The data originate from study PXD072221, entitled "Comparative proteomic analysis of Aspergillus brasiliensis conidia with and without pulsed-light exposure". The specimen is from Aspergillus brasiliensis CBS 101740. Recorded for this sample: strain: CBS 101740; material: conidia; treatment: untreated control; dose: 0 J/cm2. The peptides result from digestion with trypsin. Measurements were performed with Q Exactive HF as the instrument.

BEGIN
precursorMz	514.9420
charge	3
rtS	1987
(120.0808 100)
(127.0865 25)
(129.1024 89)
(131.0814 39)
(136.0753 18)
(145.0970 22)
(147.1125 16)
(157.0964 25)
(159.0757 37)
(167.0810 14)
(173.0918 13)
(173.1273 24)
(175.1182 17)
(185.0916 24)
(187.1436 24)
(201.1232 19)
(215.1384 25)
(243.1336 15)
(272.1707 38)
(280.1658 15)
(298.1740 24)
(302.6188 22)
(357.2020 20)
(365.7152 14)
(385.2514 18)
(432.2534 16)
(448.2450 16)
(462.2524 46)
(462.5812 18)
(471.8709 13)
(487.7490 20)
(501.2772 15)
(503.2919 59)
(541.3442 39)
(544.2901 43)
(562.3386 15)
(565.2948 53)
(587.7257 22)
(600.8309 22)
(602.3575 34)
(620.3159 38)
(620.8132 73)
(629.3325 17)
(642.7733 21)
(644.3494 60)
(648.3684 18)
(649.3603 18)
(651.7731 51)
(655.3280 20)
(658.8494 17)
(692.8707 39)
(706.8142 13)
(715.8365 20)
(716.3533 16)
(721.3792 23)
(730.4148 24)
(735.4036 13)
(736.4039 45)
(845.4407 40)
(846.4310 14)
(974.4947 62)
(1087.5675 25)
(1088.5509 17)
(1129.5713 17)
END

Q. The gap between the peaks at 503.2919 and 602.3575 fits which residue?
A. The step is 99.0656; valine (V) has residue mass 99.0684 and matches it.

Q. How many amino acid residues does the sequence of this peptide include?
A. 14 residues long.

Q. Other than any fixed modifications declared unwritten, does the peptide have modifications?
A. The answer is no.

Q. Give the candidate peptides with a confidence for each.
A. TGPSLLEDQVAREK (prob. 0.99)

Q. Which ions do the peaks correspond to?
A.
y(1)-H2O+: 129.10
a(2)+: 131.08
y(1)+: 147.11
b(2)+: 159.08
int PSL-H2O: 280.17
int PSL: 298.17
y(6)-NH3++: 357.20
y(6)++: 365.72
y(3)+: 432.25
y(12)+++: 462.25
y(8)++: 487.75
y(4)+: 503.29
y(9)++: 544.29
y(10)++: 600.83
y(5)+: 602.36
y(11)++: 644.35
int PSLLED: 655.33
y(12)++: 692.87
y(13)++: 721.38
y(6)+: 730.41
y(7)+: 845.44
y(8)+: 974.49
y(9)+: 1087.57